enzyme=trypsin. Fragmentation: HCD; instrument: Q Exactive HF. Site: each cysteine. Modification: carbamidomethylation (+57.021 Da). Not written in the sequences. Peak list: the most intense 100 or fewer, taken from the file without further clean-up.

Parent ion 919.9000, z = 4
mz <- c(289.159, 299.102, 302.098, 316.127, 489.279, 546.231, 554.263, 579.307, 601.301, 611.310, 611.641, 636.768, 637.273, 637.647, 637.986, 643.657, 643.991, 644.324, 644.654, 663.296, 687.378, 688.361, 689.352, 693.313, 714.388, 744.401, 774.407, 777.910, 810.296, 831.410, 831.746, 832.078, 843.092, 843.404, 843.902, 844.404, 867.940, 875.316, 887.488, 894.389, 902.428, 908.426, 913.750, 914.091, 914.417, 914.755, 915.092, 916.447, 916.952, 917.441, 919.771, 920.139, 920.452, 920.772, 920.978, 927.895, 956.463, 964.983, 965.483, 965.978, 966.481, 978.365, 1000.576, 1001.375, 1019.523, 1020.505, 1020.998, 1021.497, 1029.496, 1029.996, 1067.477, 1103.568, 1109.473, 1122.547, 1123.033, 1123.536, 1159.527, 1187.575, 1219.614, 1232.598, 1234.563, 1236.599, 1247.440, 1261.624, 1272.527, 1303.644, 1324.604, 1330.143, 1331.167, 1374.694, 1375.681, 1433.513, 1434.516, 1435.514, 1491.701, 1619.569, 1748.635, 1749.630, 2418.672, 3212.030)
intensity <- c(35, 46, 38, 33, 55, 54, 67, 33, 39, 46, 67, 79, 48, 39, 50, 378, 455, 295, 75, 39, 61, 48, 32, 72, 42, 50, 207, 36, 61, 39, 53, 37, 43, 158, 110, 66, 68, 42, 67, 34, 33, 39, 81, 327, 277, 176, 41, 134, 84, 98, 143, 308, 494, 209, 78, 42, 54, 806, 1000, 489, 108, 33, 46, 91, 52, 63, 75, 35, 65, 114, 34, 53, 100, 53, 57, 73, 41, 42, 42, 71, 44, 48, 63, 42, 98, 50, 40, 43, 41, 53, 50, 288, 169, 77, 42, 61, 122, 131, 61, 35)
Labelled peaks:
687.378	y5
744.401	y6 +G
1375.681	y11
688.361	y11^2
867.940	y14^2 +MID
916.447	y15^2 +P
611.310	y15^3
964.983	y16^2 +P
643.657	y16^3
1029.496	y17^2 +E
1122.547	y18^2 +W
1001.375	b8
1247.440	b10 +MD
1433.513	b12 +GE
1619.569	b13 +W
810.296	b13^2
1748.635	b14 +E
956.463	y16-NH3^2
1020.505	y17-H2O^2
302.098	int. DGE
316.127	int. EW
554.263	int. PPMID
611.641	y15^3 isotope
643.991	y16^3 isotope
644.324	y16^3 2nd isotope
644.654	y16^3 3rd isotope
916.952	y15^2 isotope
965.483	y16^2 isotope
965.978	y16^2 2nd isotope
966.481	y16^2 3rd isotope
1020.998	y17-H2O^2 isotope
1021.497	y17-H2O^2 2nd isotope
1029.996	y17^2 isotope
1434.516	b12 isotope
1435.514	b12 2nd isotope
1749.630	b14 isotope
ID: KPDDWDDEMDGEWEPPMIDNPEYKGEWKPK - 0.90
Elemental formula: C164H230N38O55S2 | Calculated mass: 3675.5810 Da | Error: -2.8 ppm | Share of listed intensity explained: 53% | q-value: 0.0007